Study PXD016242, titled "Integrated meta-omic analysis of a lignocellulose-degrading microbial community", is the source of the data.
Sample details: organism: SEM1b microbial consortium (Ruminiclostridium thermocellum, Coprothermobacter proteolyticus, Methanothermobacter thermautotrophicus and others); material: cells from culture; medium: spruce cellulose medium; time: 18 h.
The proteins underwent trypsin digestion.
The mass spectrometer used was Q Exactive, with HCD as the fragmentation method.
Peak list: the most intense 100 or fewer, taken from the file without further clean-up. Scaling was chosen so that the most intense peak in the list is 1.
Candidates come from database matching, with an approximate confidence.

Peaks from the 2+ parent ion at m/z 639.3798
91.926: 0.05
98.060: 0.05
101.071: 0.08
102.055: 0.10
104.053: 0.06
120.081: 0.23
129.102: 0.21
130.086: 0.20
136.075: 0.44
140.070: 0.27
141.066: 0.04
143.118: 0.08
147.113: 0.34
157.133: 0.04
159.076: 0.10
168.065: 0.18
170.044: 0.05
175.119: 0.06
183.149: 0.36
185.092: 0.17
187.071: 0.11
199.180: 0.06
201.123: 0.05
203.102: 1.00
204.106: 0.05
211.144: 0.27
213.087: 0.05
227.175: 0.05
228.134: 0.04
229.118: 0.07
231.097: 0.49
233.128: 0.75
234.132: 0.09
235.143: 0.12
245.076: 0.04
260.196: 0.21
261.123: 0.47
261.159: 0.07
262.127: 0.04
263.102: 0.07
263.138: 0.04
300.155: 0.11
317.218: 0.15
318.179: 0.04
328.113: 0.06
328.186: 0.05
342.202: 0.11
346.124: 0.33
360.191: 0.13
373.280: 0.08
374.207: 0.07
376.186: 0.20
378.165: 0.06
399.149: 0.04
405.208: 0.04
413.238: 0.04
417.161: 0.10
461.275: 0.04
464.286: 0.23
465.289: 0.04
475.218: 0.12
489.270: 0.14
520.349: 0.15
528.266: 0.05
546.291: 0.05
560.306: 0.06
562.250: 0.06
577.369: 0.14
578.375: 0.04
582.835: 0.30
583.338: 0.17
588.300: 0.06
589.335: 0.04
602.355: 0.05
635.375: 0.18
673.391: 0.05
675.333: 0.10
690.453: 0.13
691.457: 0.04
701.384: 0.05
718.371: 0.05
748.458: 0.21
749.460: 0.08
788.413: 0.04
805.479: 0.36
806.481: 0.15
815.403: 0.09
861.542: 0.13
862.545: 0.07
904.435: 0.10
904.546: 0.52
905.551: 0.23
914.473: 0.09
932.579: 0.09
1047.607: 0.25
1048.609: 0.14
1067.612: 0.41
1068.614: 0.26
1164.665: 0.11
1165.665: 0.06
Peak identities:
y1: 147.113
y2: 260.196
y3: 317.218
y4: 464.286
y5: 577.369
y6: 690.453
y7: 805.479
y8: 904.546
y9: 1067.612
y10: 1164.665
y10²⁺: 582.835
b2: 211.144
b3: 374.207
b5: 588.300
b6: 701.384
y1-H2O: 129.102
y1-NH3: 130.086
a2: 183.149
a5: 560.306
a6: 673.391
int LFG: 318.179
int VDI: 328.186
int DIL: 342.202
int PYV: 360.191
int YVD: 378.165
int PYVD: 475.218
int DILF: 489.270
imm F: 120.081
imm Y: 136.075
y4 13C: 465.289
y5 13C: 578.375
y10²⁺ 13C: 583.338
y6 13C: 691.457
y7 13C: 806.481
y8 13C: 905.551
y9 13C: 1068.614
y10 13C: 1165.665
Ranked matches:
#1 LPYVDILFGIK, secure
Modified residues: none
Molecular formula: C64H100N12O15
Monoisotopic mass: 1276.7431 Da
Error: +1.5 ppm
From protein: tRNA-2-methylthio-N(6)-dimethylallyladenosine synthase (miaB, F4LUD5)
Protein positions: 95-105
Protein's organism: Tepidanaerobacter acetatoxydans
Residues the ladder does not order: none
Likely co-fragmented peptide: TEDALIDFLLK, 2+, precursor 639.35. Ions: b2 231.097, b3 346.124, y3 373.280, b4 417.161, y4 520.349, y5 635.375, y6 748.458, y7 861.542, y8 932.579, y9 1047.607